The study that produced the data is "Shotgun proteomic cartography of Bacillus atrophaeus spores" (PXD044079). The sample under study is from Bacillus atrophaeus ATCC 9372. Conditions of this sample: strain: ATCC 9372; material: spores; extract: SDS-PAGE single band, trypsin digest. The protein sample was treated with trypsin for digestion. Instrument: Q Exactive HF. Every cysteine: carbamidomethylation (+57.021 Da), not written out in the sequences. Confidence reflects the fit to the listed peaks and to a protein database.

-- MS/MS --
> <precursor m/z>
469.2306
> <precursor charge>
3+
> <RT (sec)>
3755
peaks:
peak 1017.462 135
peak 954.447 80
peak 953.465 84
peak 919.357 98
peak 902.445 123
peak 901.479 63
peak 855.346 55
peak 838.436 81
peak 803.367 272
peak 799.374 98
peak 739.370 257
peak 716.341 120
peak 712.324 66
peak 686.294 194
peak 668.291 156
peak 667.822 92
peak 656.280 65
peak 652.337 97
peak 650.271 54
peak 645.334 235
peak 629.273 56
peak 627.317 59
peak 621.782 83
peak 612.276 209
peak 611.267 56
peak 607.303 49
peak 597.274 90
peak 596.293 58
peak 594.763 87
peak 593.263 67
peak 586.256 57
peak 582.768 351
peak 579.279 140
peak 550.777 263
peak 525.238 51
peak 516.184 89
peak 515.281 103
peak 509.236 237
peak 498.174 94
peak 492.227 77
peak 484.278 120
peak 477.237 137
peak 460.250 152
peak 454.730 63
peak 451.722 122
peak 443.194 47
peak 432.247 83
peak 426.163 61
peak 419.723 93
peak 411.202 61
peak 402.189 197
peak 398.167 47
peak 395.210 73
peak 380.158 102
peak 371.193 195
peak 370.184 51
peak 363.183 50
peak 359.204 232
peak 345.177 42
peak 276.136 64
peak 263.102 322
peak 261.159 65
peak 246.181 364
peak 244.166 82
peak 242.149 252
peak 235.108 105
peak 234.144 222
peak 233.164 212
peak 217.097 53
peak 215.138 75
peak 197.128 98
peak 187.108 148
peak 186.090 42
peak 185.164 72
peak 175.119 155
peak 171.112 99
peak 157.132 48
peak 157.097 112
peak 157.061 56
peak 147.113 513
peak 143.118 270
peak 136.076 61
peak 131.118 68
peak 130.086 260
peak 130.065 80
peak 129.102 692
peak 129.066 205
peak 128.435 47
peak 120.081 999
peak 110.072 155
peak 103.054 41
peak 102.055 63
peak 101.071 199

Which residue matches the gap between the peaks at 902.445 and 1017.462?
The distance between the peaks is 115.017, which fits the residue mass of aspartate (D), 115.027.

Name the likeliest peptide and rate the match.
AGLFDVSHM(ox)GEVK (prob. 99%)

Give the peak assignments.
120.081 imm F, 129.102 y1-H2O, 147.113 y1, 246.181 y2, 582.768 y10^2+, 803.367 y7, 130.086 y1-NH3, 739.370 y7-CH4SO, 242.149 b3, 509.236 y9^2+, 129.066 b2, 101.071 a2, 402.189 y7^2+, 110.072 imm H, 579.279 y5, 477.237 y9-CH4SO^2+, 1017.462 y9, 902.445 y8, 451.722 y8^2+, 716.341 y6, 515.281 y5-CH4SO, 652.337 y6-CH4SO, 419.723 y8-CH4SO^2+, 667.822 y12^2+, 953.465 y9-CH4SO, 432.247 y4, 838.436 y8-CH4SO, 102.055 imm E